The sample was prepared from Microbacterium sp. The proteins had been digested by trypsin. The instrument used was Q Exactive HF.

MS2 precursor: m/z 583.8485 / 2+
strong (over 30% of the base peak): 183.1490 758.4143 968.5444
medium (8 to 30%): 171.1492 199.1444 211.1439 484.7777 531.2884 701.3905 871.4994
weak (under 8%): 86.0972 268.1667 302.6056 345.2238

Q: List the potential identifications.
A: VVPIGGLGEIGR, almost certain

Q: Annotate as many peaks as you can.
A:
86.0972  imm(L/I)
171.1492  a2
183.1490  int(PI-CO)
199.1444  b2
211.1439  int(PI)
268.1667  int(PIG)
345.2238  y3
484.7777  y10++
531.2884  y5
701.3905  y7
758.4143  y8
871.4994  y9
968.5444  y10

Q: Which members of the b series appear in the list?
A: b2.

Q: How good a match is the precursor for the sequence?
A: Taking 583.8482 as the calculated m/z, the error equals +0.5 ppm.

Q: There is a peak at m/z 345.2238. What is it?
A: m/z: 345.2238 | Ion: y3 | Description: the last 3 residues (IGR), charge 1+